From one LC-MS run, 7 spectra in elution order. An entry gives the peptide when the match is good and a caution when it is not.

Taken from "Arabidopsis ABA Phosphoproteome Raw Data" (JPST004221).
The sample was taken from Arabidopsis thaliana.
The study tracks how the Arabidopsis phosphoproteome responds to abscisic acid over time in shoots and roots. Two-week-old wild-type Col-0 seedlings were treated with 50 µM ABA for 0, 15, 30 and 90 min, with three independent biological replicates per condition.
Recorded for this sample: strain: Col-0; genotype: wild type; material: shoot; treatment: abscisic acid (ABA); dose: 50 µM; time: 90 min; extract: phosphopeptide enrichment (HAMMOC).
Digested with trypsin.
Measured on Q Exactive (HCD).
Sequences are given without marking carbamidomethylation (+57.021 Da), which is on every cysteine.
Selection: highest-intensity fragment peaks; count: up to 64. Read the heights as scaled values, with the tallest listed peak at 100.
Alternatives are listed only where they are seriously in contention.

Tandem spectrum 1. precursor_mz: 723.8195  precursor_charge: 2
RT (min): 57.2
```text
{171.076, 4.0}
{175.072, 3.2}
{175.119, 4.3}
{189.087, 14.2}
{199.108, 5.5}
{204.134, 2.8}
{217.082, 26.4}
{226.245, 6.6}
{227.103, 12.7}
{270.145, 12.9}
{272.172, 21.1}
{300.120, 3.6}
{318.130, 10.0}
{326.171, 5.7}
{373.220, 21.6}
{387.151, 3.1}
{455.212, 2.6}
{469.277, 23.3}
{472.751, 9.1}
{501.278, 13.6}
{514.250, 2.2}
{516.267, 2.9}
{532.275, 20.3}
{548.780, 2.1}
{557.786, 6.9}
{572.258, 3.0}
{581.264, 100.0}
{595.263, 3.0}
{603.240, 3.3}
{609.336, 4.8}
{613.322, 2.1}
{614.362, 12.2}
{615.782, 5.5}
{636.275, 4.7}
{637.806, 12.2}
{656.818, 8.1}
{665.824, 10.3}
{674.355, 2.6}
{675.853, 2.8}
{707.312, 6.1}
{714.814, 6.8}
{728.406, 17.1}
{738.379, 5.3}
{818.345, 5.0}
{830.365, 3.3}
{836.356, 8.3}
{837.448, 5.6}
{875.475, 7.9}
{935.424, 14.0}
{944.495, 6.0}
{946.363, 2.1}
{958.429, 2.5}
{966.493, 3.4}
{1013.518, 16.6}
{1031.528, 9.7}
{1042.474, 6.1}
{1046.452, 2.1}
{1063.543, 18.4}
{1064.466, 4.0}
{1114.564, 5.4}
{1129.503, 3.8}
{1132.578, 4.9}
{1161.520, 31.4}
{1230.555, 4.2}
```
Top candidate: SETSS(ph)FNLQTPR, probability 0.99
Mods: phosphorylation on S5; Precursor mass error: +3.9 ppm; Backbone bonds with an ion: 10 of 11; Residues whose order the peaks leave open: S1-E2
Ion assignments: 175.12 -> y1 | 272.17 -> y2 | 373.22 -> y3 | 501.28 -> y4 | 614.36 -> y5 | 728.41 -> y6 | 875.48 -> y7 | 1042.47 -> y8 | 1129.50 -> y9 | 1230.56 -> y10 | 615.78 -> y10²⁺ | 217.08 -> b2 | 318.13 -> b3 | 946.36 -> b8 | 944.50 -> y8-H3PO4 | 472.75 -> y8-H3PO4²⁺ | 1031.53 -> y9-H3PO4 | 516.27 -> y9-H3PO4²⁺ | 1132.58 -> y10-H3PO4 | 300.12 -> b3-H2O | 387.15 -> b4-H2O | 189.09 -> a2 | 714.81 -> prec-H2O²⁺

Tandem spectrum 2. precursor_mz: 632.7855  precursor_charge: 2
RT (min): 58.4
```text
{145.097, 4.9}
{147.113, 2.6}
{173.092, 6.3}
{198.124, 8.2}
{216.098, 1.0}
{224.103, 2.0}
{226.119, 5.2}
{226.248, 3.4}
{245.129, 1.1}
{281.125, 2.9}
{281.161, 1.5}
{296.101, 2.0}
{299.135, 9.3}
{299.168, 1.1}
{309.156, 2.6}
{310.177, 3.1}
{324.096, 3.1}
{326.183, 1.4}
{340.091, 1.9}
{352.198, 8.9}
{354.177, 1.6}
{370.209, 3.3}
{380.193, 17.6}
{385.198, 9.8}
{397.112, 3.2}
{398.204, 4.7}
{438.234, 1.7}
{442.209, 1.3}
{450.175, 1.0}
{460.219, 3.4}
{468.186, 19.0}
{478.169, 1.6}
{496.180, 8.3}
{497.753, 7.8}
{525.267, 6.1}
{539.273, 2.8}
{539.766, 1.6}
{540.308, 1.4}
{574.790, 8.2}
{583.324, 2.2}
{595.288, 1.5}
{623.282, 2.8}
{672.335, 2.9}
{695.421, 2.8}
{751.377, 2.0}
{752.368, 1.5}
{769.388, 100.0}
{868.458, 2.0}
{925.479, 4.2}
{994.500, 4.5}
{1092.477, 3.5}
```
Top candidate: ATS(ph)GVPFSQYK, probability 0.99
Mods: phosphorylation on S3; Precursor mass error: +2.2 ppm; Backbone bonds with an ion: 9 of 10; Residues whose order the peaks leave open: A1-T2
Ion assignments: 147.11 -> y1 | 310.18 -> y2 | 438.23 -> y3 | 525.27 -> y4 | 672.34 -> y5 | 769.39 -> y6 | 385.20 -> y6²⁺ | 868.46 -> y7 | 925.48 -> y8 | 1092.48 -> y9 | 173.09 -> b2 | 340.09 -> b3 | 397.11 -> b4 | 496.18 -> b5 | 751.38 -> y6-H2O | 752.37 -> y6-NH3 | 994.50 -> y9-H3PO4 | 497.75 -> y9-H3PO4²⁺ | 299.14 -> b4-H3PO4 | 398.20 -> b5-H3PO4 | 478.17 -> b5-H2O | 145.10 -> a2 | 468.19 -> a5 | 216.10 -> internal SQ | 245.13 -> internal PF | 324.10 -> internal S(ph)GV | 460.22 -> internal PFSQ | 623.28 -> internal PFSQY

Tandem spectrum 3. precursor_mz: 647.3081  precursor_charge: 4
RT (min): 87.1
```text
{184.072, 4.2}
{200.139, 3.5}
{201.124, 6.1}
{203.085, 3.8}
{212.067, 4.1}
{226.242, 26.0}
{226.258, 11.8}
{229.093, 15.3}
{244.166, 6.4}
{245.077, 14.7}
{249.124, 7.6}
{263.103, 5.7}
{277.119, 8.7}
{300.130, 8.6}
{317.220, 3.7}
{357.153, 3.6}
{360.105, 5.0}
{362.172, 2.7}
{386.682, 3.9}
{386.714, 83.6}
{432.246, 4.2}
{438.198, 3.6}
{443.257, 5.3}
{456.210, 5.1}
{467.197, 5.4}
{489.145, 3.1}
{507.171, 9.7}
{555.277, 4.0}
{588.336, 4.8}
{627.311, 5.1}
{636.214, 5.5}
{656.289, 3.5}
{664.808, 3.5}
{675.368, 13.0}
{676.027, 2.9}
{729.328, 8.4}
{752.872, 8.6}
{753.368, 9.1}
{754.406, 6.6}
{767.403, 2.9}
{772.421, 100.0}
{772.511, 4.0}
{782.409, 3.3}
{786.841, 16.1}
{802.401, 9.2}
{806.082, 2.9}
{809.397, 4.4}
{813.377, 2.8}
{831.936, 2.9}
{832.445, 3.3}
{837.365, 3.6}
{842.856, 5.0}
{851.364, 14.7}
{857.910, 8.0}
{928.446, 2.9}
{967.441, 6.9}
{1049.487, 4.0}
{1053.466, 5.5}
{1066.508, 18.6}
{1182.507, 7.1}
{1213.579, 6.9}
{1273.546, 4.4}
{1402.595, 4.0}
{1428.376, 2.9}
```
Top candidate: NNAGYPHNVVFDEDEIPSGVDVAK, probability 0.99
Mods: none; Precursor mass error: -0.0 ppm; Backbone bonds with an ion: 15 of 23; Residues whose order the peaks leave open: Y5-V9, G19-V20, V22-K24
Ion assignments: 317.22 -> y3 | 432.25 -> y4 | 588.34 -> y6 | 675.37 -> y7 | 772.42 -> y8 | 386.71 -> y8²⁺ | 443.26 -> y9²⁺ | 229.09 -> b2 | 300.13 -> b3 | 357.15 -> b4 | 967.44 -> b9 | 1066.51 -> b10 | 1213.58 -> b11 | 664.81 -> b12²⁺ | 729.33 -> b13²⁺ | 786.84 -> b14²⁺ | 851.36 -> b15²⁺ | 200.14 -> y2-H2O | 201.12 -> y2-NH3 | 754.41 -> y8-H2O | 212.07 -> b2-NH3 | 1049.49 -> b10-NH3 | 656.29 -> b12-NH3²⁺ | 842.86 -> b15-NH3²⁺ | 245.08 -> internal DE | 263.10 -> internal FD | 360.11 -> internal DED | 362.17 -> internal VFD | 456.21 -> internal PSGVD | 489.15 -> internal DEDE | 507.17 -> internal FDED | 555.28 -> internal PSGVDV

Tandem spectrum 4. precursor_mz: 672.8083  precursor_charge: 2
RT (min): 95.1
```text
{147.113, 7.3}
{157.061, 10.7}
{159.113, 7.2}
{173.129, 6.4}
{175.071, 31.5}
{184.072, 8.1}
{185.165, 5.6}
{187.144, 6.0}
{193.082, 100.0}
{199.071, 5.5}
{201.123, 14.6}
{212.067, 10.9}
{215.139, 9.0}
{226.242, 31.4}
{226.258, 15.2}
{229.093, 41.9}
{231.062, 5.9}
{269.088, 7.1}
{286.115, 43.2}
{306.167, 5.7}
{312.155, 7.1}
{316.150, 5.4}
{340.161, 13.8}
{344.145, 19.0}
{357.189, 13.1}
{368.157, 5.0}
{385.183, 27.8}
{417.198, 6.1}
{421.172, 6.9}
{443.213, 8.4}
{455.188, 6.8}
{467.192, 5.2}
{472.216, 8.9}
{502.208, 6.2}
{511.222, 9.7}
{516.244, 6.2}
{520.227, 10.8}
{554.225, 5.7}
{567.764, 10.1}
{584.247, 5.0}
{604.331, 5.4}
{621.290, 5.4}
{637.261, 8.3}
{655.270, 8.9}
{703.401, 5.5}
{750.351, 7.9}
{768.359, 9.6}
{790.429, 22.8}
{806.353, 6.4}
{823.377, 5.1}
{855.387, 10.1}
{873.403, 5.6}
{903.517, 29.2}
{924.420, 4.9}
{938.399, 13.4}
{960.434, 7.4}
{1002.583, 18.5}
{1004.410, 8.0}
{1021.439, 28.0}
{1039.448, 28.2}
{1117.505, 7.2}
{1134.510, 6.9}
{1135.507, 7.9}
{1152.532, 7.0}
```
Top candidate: NNGVSFGFDTLSS, probability 0.99
Mods: none; Precursor mass error: +2.0 ppm; Backbone bonds with an ion: 8 of 12; Residues whose order the peaks leave open: F6-F8
Ion assignments: 193.08 -> y2 | 306.17 -> y3 | 873.40 -> y8 | 960.43 -> y9 | 229.09 -> b2 | 286.12 -> b3 | 385.18 -> b4 | 472.22 -> b5 | 823.38 -> b8 | 938.40 -> b9 | 1039.45 -> b10 | 1152.53 -> b11 | 175.07 -> y2-H2O | 855.39 -> y8-H2O | 212.07 -> b2-NH3 | 269.09 -> b3-NH3 | 368.16 -> b4-NH3 | 455.19 -> b5-NH3 | 806.35 -> b8-NH3 | 1021.44 -> b10-H2O | 1135.51 -> b11-NH3 | 357.19 -> a4 | 173.13 -> internal LS-CO | 187.14 -> internal TL-CO | 201.12 -> internal LS | 215.14 -> internal TL | 417.20 -> internal DTLS | 421.17 -> internal GFDT | 467.19 -> internal FGFD

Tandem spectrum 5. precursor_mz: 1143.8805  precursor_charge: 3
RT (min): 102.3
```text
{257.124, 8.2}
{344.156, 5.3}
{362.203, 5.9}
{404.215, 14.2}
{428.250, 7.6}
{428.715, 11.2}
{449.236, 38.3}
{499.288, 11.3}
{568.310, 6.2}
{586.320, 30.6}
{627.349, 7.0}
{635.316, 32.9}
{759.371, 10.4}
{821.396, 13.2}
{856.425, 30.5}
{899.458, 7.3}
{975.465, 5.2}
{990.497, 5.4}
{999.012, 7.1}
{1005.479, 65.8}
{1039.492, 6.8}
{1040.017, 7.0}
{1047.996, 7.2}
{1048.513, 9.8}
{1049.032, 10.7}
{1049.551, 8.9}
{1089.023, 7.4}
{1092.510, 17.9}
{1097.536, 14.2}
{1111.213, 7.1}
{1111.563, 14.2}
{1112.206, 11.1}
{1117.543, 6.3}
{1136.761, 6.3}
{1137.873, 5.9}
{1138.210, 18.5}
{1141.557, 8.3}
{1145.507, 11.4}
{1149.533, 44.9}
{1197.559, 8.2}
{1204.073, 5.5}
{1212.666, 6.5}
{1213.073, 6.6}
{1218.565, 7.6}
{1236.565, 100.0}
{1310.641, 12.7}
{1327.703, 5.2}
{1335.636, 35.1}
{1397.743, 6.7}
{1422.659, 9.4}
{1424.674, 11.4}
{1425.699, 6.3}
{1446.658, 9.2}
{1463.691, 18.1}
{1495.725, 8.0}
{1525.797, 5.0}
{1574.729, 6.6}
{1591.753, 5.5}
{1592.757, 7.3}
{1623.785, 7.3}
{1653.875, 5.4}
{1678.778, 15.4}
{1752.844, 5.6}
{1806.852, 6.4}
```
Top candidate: GKLEASPS(ph)FSLLNAQQSQQVSGSPSWWSQSK, probability 0.55; alternatively GKLEASPSFS(ph)LLNAQQSQQVSGSPSWWSQSK, probability 0.40
Same sequence; the site is what is uncertain.
Ion assignments under the best match: 362.20 -> y3 | 449.24 -> y4 | 635.32 -> y5 | 821.40 -> y6 | 1005.48 -> y8 | 1092.51 -> y9 | 1149.53 -> y10 | 1236.57 -> y11 | 1335.64 -> y12 | 1463.69 -> y13 | 1591.75 -> y14 | 1678.78 -> y15 | 1806.85 -> y16 | 1422.66 -> y25²⁺ | 428.25 -> b4 | 499.29 -> b5 | 586.32 -> b6 | 1197.56 -> b11 | 1310.64 -> b12 | 1424.67 -> b13 | 1495.73 -> b14 | 1623.79 -> b15 | 1048.00 -> b19²⁺ | 1097.54 -> b20²⁺ | 1213.07 -> b23²⁺ | 1218.57 -> y11-H2O | 1446.66 -> y13-NH3 | 1574.73 -> y14-NH3 | 568.31 -> b6-H2O | 899.46 -> b9-H3PO4 | 1212.67 -> b12-H3PO4 | 1397.74 -> b14-H3PO4 | 1525.80 -> b15-H3PO4 | 1653.88 -> b16-H3PO4 | 975.47 -> b18-NH3²⁺ | 999.01 -> b19-H3PO4²⁺ | 1039.49 -> b19-NH3²⁺ | 1089.02 -> b20-NH3²⁺ | 1204.07 -> b23-H2O²⁺ | 1111.21 -> prec-H3PO4³⁺ | 1137.87 -> prec-H2O³⁺ | 1138.21 -> prec-NH3³⁺ | 257.12 -> internal QQ | 344.16 -> internal QQS | 1592.76 -> y14 M+1

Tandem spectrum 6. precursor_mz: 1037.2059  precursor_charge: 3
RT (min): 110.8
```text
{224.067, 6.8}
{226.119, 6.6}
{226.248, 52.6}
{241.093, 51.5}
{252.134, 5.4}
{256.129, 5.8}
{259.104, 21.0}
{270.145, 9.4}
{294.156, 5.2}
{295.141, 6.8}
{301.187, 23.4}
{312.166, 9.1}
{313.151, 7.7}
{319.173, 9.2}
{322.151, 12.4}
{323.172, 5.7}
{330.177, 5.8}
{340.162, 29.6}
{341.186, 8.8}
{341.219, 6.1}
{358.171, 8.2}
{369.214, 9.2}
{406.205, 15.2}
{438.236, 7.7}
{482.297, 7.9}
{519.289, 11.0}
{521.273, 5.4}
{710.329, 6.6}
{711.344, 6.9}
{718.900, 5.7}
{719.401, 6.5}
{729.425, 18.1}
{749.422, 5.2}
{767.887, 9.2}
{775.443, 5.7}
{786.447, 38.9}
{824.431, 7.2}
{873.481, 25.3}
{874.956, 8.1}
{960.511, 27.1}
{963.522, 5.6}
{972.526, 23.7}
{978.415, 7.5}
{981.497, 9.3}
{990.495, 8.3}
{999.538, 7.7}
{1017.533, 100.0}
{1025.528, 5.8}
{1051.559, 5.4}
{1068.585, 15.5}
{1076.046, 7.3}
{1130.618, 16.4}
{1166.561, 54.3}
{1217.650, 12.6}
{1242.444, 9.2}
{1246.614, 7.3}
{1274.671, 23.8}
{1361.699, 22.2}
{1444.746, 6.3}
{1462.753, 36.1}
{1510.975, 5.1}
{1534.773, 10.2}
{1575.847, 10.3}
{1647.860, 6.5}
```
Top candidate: KFS(ph)GPLSQLQPTGLITSGSLGSSGPILSGSR, probability 0.85; alternatively KFSGPLS(ph)QLQPTGLITSGSLGSSGPILSGSR, probability 0.15
Same sequence; the site is what is uncertain.
Mods: phosphorylation on S3; Precursor mass error: +3.3 ppm; Backbone bonds with an ion: 17 of 30; Residues whose order the peaks leave open: K1-L6, S7-Q10, P11-G13, P25-I26, G29-R31
Ion assignments under the best match: 319.17 -> y3 | 406.21 -> y4 | 519.29 -> y5 | 729.43 -> y7 | 786.45 -> y8 | 873.48 -> y9 | 960.51 -> y10 | 1017.53 -> y11 | 1130.62 -> y12 | 1217.65 -> y13 | 1274.67 -> y14 | 1361.70 -> y15 | 1462.75 -> y16 | 1575.85 -> y17 | 972.53 -> y21²⁺ | 710.33 -> b6 | 1166.56 -> b10 | 711.34 -> b13²⁺ | 1534.77 -> b14 | 767.89 -> b14²⁺ | 1647.86 -> b15 | 824.43 -> b15²⁺ | 874.96 -> b16²⁺ | 990.50 -> b19²⁺ | 1444.75 -> y16-H2O | 963.52 -> y21-H2O²⁺ | 1068.59 -> b10-H3PO4 | 718.90 -> b14-H3PO4²⁺ | 775.44 -> b15-H3PO4²⁺ | 981.50 -> b19-H2O²⁺ | 226.12 -> internal QP | 256.13 -> internal PTG | 369.21 -> internal PTGL | 482.30 -> internal PTGLI | 719.40 -> b14-H3PO4²⁺ M+1

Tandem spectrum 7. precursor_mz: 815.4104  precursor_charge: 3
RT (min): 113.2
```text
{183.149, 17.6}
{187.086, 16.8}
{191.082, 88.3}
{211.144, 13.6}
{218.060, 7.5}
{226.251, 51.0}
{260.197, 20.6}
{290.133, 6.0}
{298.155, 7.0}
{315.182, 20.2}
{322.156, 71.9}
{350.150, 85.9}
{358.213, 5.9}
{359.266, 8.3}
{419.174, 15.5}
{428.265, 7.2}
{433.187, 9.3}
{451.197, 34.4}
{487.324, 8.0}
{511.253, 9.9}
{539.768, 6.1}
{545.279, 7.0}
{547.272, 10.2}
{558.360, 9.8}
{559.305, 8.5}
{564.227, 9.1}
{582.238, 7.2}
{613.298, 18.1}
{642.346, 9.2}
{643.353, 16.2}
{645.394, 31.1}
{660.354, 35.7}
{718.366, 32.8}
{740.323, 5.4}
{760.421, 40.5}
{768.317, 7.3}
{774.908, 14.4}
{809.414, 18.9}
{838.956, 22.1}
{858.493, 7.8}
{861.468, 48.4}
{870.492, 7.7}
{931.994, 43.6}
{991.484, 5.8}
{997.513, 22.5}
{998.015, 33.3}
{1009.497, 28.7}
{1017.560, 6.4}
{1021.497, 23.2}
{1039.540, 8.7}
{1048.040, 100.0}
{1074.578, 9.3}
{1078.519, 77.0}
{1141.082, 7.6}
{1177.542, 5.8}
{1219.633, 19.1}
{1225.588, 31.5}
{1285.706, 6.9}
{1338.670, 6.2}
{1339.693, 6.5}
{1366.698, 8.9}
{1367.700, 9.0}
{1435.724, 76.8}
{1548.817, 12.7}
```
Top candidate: YWTMWKLPLFGCTDSAQVLK, probability 0.99
Mods: only the fixed ones; Precursor mass error: +1.0 ppm; Backbone bonds with an ion: 18 of 19; Residues whose order the peaks leave open: L19-K20
Ion assignments: 260.20 -> y2 | 359.27 -> y3 | 487.32 -> y4 | 558.36 -> y5 | 645.39 -> y6 | 760.42 -> y7 | 861.47 -> y8 | 1021.50 -> y9 | 511.25 -> y9²⁺ | 1078.52 -> y10 | 539.77 -> y10²⁺ | 1225.59 -> y11 | 613.30 -> y11²⁺ | 1338.67 -> y12 | 1435.72 -> y13 | 718.37 -> y13²⁺ | 1548.82 -> y14 | 774.91 -> y14²⁺ | 838.96 -> y15²⁺ | 931.99 -> y16²⁺ | 997.51 -> y17²⁺ | 1048.04 -> y18²⁺ | 1141.08 -> y19²⁺ | 350.15 -> b2 | 451.20 -> b3 | 582.24 -> b4 | 768.32 -> b5 | 1009.50 -> b7 | 1219.63 -> b9 | 1366.70 -> b10 | 433.19 -> b3-H2O | 564.23 -> b4-H2O | 991.48 -> b7-H2O | 322.16 -> a2 | 740.32 -> a5 | 809.41 -> prec-H2O³⁺ | 183.15 -> internal LP-CO | 211.14 -> internal LP | 218.06 -> internal GC | 315.18 -> internal WK | 358.21 -> internal PLF | 419.17 -> internal WTM | 428.27 -> internal WKL | 547.27 -> internal TMWK | 559.31 -> internal MWKL | 998.02 -> y17²⁺ M+1 | 1367.70 -> b10 M+1